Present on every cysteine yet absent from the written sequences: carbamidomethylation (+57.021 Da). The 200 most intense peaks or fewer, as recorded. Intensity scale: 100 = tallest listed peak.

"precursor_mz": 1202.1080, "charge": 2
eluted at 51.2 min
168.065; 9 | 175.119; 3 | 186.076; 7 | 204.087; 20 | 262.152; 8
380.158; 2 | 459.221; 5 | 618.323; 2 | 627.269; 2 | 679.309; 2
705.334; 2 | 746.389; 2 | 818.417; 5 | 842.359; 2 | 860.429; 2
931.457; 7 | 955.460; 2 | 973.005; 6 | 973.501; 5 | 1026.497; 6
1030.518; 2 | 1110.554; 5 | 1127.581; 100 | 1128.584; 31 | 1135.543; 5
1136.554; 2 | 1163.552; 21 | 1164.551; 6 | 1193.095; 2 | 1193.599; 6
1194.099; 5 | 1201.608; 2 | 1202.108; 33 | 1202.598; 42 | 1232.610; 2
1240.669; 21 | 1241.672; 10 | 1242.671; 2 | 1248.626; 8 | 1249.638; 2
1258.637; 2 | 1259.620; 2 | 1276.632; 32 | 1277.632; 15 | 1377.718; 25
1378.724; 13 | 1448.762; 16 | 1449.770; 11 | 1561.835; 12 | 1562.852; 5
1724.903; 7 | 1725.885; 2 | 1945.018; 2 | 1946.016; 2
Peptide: TNKDGYYLAHIPVANQNLESR, secure
Modified residues: none
Elemental formula: C105H163N31O34
Calculated monoisotopic mass: 2402.1979 Da
Precursor mass error: +1.5 ppm
Bonds covered: 14 of 20
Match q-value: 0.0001
From protein: Complement component C3 (DPMN_128616, A0A9D4H4B5)
Position in protein: 400-420
Species: Dreissena polymorpha
Fragment matches:
y1+ 175.12
y2+ 262.15
b4+ 459.22
y5+ 618.32
b6+ 679.31
y6+ 746.39
b7+ 842.36
y7+ 860.43
y8+ 931.46
b8+ 955.46
y17++ 973.01
y17++ isotope 973.50
b9+ 1026.50
y9+ 1030.52
y10-NH3+ 1110.55
y10+ 1127.58
y10+ isotope 1128.58
b10+ 1163.55
b10+ isotope 1164.55
prec-H2O++ 1193.10
prec-NH3++ 1193.60
prec-NH3++ isotope 1194.10
prec++ 1202.11
y11+ 1240.67
y11+ isotope 1241.67
y11+ 2nd isotope 1242.67
b11-H2O+ 1258.64
b11-NH3+ 1259.62
b11+ 1276.63
b11+ isotope 1277.63
y12+ 1377.72
y12+ isotope 1378.72
y13+ 1448.76
y13+ isotope 1449.77
y14+ 1561.84
y14+ isotope 1562.85
y15+ 1724.90
y17+ 1945.02
y17+ isotope 1946.02

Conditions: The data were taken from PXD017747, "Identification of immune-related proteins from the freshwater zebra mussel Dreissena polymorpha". Organism of origin: Dreissena polymorpha. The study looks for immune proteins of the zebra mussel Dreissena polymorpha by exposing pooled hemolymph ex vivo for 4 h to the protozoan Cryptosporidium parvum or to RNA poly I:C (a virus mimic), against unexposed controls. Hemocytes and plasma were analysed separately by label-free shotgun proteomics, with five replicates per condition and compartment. Protein digestion was performed with trypsin. The data come from Q Exactive HF.